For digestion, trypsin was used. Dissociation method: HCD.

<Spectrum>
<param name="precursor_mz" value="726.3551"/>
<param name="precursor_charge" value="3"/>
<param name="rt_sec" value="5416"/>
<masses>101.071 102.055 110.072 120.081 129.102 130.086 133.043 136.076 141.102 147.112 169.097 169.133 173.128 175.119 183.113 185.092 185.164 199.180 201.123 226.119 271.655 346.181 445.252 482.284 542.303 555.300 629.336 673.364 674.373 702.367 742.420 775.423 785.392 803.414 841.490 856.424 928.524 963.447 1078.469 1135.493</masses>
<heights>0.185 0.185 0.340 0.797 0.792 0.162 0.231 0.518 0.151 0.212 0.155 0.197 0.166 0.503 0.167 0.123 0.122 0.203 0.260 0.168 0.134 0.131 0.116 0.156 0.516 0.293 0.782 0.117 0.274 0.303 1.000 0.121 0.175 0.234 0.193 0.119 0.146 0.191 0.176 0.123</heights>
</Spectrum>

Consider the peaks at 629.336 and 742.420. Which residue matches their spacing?
Observed difference: 113.084. Matching residue: leucine or isoleucine (L/I). Residue mass: 113.084.

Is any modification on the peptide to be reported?
Yes, list carbamidomethylation on C8.

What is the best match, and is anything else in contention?
RGNLNFTC(+57.02)DGNSVISPVGNR
Estimated probability: 99%
Competing matches: -

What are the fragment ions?
120.081 is imm F, 133.043 is imm C(cam), 173.128 is internal IS-CO, 175.119 is y1+, 183.113 is internal IS-H2O, 185.092 is internal SP, 201.123 is internal IS, 271.655 is y5++, 346.181 is y3+, 445.252 is y4+, 542.303 is y5+, 555.300 is b5+, 629.336 is y6+, 674.373 is a6+, 702.367 is b6+, 742.420 is y7+, 775.423 is a7+, 803.414 is b7+, 841.490 is y8+, 928.524 is y9+, 963.447 is b8+, 1078.469 is b9+, 1135.493 is b10+

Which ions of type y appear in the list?
y1, y3, y4, y5, y6, y7, y8 and y9.